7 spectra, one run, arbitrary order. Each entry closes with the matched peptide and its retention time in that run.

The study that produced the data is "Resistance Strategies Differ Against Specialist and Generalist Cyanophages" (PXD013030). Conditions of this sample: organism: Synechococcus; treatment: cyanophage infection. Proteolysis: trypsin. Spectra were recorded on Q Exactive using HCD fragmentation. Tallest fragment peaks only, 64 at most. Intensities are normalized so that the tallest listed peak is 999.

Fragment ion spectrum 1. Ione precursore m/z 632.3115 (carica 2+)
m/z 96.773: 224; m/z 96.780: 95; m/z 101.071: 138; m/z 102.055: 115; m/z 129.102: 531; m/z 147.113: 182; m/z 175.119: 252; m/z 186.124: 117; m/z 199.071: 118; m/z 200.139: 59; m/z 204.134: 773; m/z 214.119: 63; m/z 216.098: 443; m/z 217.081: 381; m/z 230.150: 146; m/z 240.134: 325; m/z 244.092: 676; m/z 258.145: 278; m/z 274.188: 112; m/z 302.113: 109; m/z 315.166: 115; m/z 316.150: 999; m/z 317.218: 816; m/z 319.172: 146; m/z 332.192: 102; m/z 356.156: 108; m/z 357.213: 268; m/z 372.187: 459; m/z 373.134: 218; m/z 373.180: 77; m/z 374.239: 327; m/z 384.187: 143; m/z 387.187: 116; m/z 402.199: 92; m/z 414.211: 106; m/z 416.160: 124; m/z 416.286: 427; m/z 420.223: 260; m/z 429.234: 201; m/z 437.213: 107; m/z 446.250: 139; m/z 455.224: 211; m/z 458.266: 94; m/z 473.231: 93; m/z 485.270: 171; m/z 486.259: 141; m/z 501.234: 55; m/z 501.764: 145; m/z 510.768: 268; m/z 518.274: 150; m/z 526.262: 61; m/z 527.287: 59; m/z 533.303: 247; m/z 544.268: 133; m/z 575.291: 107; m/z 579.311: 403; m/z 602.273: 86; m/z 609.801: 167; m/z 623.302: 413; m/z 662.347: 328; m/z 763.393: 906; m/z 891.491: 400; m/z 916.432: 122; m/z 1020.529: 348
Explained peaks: 175.12 [y1]; 319.17 [y3]; 420.22 [y4]; 533.30 [y5]; 662.35 [y6]; 763.39 [y7]; 891.49 [y8]; 446.25 [y8(2+)]; 1020.53 [y9]; 510.77 [y9(2+)]; 575.29 [y10(2+)]; 244.09 [b2]; 373.13 [b3]; 501.23 [b4]; 602.27 [b5]; 473.23 [b8(2+)]; 501.76 [y9-H2O(2+)]; 216.10 [a2]; 623.30 [prec-H2O(2+)]; 387.19 [internal-EEK]; 102.06 [immonium E]
Peptide candidates:
#1 (+57.02)-GEEKTEITGSR - very likely, 85%
Retention time: 47.0 min

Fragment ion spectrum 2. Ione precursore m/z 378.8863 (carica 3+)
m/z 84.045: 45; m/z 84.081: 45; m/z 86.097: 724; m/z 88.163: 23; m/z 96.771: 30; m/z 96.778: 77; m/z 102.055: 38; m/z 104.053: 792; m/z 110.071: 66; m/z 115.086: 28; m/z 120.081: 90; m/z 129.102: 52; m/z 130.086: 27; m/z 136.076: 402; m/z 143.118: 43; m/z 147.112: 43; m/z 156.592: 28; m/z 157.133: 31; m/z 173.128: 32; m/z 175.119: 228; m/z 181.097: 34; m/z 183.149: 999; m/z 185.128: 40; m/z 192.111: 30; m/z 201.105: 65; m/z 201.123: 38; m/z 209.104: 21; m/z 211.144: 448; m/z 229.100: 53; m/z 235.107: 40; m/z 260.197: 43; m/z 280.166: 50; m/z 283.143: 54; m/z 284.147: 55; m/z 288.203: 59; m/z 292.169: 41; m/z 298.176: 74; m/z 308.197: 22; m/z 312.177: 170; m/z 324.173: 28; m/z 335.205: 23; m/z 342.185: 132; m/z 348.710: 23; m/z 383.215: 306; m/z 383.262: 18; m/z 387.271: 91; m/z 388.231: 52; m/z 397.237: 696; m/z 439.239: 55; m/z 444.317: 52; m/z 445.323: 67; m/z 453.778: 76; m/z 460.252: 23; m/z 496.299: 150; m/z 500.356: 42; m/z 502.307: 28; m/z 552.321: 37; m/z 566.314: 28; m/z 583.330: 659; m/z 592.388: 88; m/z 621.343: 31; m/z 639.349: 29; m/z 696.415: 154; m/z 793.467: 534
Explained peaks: 175.12 [y1]; 312.18 [y2]; 156.59 [y2(2+)]; 383.22 [y3]; 192.11 [y3(2+)]; 496.30 [y4]; 583.33 [y5]; 292.17 [y5(2+)]; 696.42 [y6]; 348.71 [y6(2+)]; 793.47 [y7]; 397.24 [y7(2+)]; 453.78 [y8(2+)]; 502.31 [y9(2+)]; 335.21 [y9(3+)]; 229.10 [b2]; 342.19 [b3]; 439.24 [b4]; 552.32 [b5]; 639.35 [b6]; 388.23 [y7-H2O(2+)]; 324.17 [b3-H2O]; 621.34 [b6-H2O]; 201.11 [a2]; 157.13 [internal-LA-CO]; 173.13 [internal-IS-CO]; 183.15 [internal-PL-CO]; 185.13 [internal-LA]; 201.12 [internal-IS]; 209.10 [internal-AH]; 211.14 [internal-PL]; 280.17 [internal-PIS-H2O]; 298.18 [internal-PIS]; 308.20 [internal-PLP]; 86.10 [immonium L/I]; 104.05 [immonium M]; 110.07 [immonium H]
Peptide candidates:
#1 MPLPISLAHR - near certain, 99%
Retention time: 139.4 min

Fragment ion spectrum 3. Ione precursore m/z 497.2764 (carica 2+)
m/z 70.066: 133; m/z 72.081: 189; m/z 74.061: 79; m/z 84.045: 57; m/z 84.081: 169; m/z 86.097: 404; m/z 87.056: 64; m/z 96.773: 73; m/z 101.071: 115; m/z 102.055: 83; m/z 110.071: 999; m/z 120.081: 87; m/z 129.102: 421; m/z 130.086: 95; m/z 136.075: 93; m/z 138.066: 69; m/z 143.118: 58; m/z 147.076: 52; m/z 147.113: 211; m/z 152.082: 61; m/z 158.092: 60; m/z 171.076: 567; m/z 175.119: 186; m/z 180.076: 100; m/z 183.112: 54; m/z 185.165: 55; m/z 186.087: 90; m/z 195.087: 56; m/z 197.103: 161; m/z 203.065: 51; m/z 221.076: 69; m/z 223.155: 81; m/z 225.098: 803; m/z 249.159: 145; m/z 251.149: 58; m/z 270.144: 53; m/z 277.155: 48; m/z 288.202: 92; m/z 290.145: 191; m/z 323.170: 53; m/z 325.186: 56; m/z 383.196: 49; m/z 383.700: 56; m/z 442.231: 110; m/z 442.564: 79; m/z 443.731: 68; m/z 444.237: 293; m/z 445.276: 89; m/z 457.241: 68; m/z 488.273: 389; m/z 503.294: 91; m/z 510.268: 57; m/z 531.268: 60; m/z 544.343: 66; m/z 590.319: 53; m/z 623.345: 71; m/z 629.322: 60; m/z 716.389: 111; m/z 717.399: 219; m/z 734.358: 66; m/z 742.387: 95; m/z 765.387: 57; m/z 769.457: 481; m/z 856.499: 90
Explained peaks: 147.11 [y1]; 445.28 [y4]; 544.34 [y5]; 769.46 [y7]; 225.10 [b2]; 734.36 [b7]; 129.10 [y1-H2O]; 130.09 [y1-NH3]; 531.27 [b5-H2O]; 197.10 [a2]; 488.27 [prec-H2O(2+)]; 158.09 [internal-AN-CO]; 186.09 [internal-AN]; 325.19 [internal-PQV]; 510.27 [internal-PQVAN]; 70.07 [immonium P]; 72.08 [immonium V]; 84.05 [immonium Q-NH3]; 84.08 [immonium K-NH3]; 86.10 [immonium L/I]; 87.06 [immonium N]; 101.07 [immonium Q]; 110.07 [immonium H]
Peptide candidates:
#1 HSPQVANIK - near certain, 99%
Retention time: 50.7 min

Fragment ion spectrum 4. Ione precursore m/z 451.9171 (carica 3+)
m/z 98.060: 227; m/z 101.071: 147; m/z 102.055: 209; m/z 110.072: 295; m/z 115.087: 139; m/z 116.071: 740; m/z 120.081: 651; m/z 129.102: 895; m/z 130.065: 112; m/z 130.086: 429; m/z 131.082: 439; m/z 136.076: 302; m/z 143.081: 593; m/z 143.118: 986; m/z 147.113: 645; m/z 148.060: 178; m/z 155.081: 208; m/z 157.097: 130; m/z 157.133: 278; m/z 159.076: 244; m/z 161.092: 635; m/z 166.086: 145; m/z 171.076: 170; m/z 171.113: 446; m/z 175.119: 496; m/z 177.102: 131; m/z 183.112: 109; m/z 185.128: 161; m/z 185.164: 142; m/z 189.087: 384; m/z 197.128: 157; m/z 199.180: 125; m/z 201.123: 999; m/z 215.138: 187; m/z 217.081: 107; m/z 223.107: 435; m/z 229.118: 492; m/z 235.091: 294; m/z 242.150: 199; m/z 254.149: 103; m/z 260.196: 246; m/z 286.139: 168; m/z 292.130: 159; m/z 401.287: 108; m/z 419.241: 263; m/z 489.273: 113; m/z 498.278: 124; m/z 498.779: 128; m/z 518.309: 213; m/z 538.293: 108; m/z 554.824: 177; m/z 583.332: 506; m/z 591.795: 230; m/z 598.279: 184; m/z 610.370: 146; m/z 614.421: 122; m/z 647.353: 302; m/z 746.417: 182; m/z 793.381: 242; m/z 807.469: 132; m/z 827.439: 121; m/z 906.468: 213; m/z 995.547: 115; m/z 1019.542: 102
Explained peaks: 147.11 [y1]; 260.20 [y2]; 614.42 [y5]; 995.55 [y8]; 498.28 [y8(2+)]; 554.82 [y9(2+)]; 583.33 [y10(2+)]; 189.09 [b2]; 129.10 [y1-H2O]; 130.09 [y1-NH3]; 489.27 [y8-H2O(2+)]; 171.08 [b2-H2O]; 161.09 [a2]; 101.07 [immonium Q]; 102.06 [immonium E]; 110.07 [immonium H]; 498.78 [y8(2+) isotope]
Peptide candidates:
#1 STGLEDHLQIIK - near certain, 99%
Retention time: 129.3 min

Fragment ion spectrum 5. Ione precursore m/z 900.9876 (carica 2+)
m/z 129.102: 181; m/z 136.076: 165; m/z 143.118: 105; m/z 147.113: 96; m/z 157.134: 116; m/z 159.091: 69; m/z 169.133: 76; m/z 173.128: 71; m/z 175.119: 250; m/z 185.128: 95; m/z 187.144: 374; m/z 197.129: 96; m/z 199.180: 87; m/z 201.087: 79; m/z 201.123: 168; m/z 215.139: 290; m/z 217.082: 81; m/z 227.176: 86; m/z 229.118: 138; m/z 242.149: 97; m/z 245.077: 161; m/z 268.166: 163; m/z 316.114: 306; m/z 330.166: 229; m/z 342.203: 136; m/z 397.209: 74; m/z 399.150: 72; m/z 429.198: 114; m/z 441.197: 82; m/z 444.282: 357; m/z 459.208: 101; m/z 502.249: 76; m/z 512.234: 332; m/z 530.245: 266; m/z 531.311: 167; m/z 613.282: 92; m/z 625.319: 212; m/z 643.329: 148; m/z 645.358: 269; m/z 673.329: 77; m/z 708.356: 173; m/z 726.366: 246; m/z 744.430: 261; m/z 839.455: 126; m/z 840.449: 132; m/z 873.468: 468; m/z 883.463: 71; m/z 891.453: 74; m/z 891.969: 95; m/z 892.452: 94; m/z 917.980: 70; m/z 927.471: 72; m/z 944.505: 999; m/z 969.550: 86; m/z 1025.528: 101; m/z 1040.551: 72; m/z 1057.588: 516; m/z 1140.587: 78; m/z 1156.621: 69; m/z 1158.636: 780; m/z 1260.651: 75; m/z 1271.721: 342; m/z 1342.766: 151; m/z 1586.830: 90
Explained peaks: 147.11 [y1]; 444.28 [y4]; 531.31 [y5]; 645.36 [y6]; 744.43 [y7]; 873.47 [y8]; 944.51 [y9]; 1057.59 [y10]; 1158.64 [y11]; 1271.72 [y12]; 1342.77 [y13]; 1586.83 [y15]; 215.14 [b2]; 330.17 [b3]; 459.21 [b4]; 530.25 [b5]; 643.33 [b6]; 129.10 [y1-H2O]; 927.47 [y9-NH3]; 197.13 [b2-H2O]; 441.20 [b4-H2O]; 512.23 [b5-H2O]; 625.32 [b6-H2O]; 726.37 [b7-H2O]; 839.46 [b8-H2O]; 187.14 [a2]; 502.25 [a5]; 157.13 [internal-AL-CO]; 173.13 [internal-SL-CO]; 185.13 [internal-AL]; 201.09 [internal-EA]; 201.12 [internal-SL]; 217.08 [internal-DE-CO]; 229.12 [internal-LD]; 245.08 [internal-DE]; 316.11 [internal-DEA]; 429.20 [internal-LDEA]
Peptide candidates:
#1 TLDEALTLAEVNSPSLK - near certain, 99%
Retention time: 180.4 min

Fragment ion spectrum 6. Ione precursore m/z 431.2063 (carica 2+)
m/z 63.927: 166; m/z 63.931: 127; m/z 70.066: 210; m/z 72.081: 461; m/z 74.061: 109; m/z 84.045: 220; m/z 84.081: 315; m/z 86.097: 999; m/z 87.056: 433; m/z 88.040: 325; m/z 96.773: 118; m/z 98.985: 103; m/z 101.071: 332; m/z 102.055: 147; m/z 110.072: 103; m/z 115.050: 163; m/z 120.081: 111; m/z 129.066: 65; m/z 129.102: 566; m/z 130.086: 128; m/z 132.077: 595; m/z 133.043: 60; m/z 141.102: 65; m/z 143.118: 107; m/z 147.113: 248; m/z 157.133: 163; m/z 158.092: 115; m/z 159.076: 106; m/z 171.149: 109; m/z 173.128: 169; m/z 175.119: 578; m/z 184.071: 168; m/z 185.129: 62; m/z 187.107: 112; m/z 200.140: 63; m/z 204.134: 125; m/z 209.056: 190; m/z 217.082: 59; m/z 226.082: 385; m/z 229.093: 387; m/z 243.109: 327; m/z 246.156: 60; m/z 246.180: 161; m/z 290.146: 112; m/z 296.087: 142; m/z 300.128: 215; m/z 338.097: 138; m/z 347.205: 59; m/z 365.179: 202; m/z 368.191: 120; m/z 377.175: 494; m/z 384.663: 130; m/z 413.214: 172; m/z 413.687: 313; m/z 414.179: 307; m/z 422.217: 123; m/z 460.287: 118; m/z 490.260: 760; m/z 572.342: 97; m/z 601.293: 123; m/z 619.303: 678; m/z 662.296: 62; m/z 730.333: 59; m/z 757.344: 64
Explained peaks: 175.12 [y1]; 290.15 [y2]; 377.18 [y3]; 490.26 [y4]; 619.30 [y5]; 243.11 [b2]; 158.09 [y1-NH3]; 601.29 [y5-H2O]; 730.33 [y6-NH3]; 365.18 [y6-H2O(2+)]; 226.08 [b2-NH3]; 87.06 [a1]; 84.05 [immonium E-H2O]; 86.10 [immonium L/I]; 88.04 [immonium D]; 101.07 [immonium Q]; 102.06 [immonium E]
Peptide candidates:
#1 NQELSDR - near certain, 99%
Retention time: 44.8 min

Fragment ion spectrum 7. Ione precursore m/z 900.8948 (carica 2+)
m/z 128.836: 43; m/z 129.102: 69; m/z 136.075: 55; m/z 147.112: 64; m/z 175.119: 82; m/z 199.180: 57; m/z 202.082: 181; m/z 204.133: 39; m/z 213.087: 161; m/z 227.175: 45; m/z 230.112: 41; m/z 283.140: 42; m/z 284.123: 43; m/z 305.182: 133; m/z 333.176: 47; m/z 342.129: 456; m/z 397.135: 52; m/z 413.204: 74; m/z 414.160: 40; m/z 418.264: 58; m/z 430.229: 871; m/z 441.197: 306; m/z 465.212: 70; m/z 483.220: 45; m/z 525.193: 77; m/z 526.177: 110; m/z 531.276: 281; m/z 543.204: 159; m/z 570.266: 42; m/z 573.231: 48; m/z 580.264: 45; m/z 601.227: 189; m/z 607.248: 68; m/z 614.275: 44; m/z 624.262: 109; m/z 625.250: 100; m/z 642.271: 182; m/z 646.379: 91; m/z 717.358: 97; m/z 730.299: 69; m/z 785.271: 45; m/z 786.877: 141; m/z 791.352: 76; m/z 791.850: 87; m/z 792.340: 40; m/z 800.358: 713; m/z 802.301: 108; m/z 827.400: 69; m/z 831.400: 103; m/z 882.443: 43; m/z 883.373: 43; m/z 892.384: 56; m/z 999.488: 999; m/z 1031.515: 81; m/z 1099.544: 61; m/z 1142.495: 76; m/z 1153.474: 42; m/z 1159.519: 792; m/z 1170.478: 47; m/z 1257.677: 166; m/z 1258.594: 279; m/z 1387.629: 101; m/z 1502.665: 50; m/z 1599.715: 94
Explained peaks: 147.11 [y1]; 333.18 [y3]; 430.23 [y4]; 531.28 [y5]; 717.36 [y6]; 831.40 [y7]; 999.49 [y9]; 1159.52 [y10]; 580.26 [y10(2+)]; 1258.59 [y11]; 1387.63 [y12]; 1502.67 [y13]; 1599.72 [y14]; 800.36 [y14(2+)]; 202.08 [b2]; 414.16 [b4]; 543.20 [b5]; 642.27 [b6]; 802.30 [b7]; 129.10 [y1-H2O]; 413.20 [y4-NH3]; 1142.50 [y10-NH3]; 791.35 [y14-H2O(2+)]; 791.85 [y14-NH3(2+)]; 397.14 [b4-NH3]; 525.19 [b5-H2O]; 526.18 [b5-NH3]; 624.26 [b6-H2O]; 625.25 [b6-NH3]; 785.27 [b7-NH3]; 614.28 [a6]; 892.38 [prec-NH3(2+)]; 213.09 [internal-PD]; 283.14 [internal-PAN]; 284.12 [internal-PGE]; 342.13 [internal-PDE]; 441.20 [internal-PDEV]; 570.27 [internal-PANWT]; 601.23 [internal-PDEVC(+57.02)]
Peptide candidates:
#1 SNPDEVC(+57.02)PANWTPGEK - near certain, 99%
Retention time: 126.2 min